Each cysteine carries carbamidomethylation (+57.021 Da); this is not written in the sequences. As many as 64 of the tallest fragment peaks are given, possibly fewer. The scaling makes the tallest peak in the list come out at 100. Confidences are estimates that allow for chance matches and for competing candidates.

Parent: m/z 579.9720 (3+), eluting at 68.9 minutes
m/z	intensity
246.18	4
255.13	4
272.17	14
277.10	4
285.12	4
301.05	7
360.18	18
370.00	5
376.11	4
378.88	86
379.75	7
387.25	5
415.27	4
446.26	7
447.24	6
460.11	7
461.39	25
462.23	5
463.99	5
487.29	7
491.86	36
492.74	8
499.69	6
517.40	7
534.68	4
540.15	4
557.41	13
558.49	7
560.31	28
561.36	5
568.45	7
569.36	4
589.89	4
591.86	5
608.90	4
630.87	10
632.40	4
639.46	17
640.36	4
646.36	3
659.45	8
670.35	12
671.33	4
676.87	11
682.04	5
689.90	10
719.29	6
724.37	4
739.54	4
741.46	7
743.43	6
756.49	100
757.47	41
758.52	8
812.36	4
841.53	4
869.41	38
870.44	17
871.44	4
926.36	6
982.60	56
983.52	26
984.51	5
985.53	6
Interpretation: LFDYMAAGLPVVTNAR (99%)
PTMs: none | Monoisotopic mass: 1736.8920 Da | Bonds covered: 10 of 15 | From protein: Glycosyltransferase, group 1 family protein (H641_03727, U1GGB8) | Organism: Cutibacterium granulosum | Precursor neutral mass: 1736.894 Da | Order taken from the database: L1-D3, Y4-M5, G8-L9, A15-R16
Ions assigned: y2 = 246.18; y3 = 360.18; y4 = 461.39; y5 = 560.31; y6 = 659.45; y7 = 756.49; y7^2+ = 378.88; y9^2+ = 463.99; y13^2+ = 682.04; b3 = 376.11; b5 = 670.35; b6 = 741.46; b7 = 812.36; b9 = 982.60; b9^2+ = 491.86; b12^2+ = 639.46; b13^2+ = 689.90; b8 or y8 = 869.41; y4 M+1 = 462.23; y5 M+1 = 561.36; b5 M+1 = 671.33; y7 M+1 = 757.47; b9 M+1 = 983.52

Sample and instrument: The sample material stems from Cutibacterium granulosum DSM 20700. Digestion of the proteins employed trypsin. Acquisition details: instrument Orbitrap Fusion Lumos, fragmentation CID. Low-resolution MS/MS; allow 0.5 m/z on fragment masses.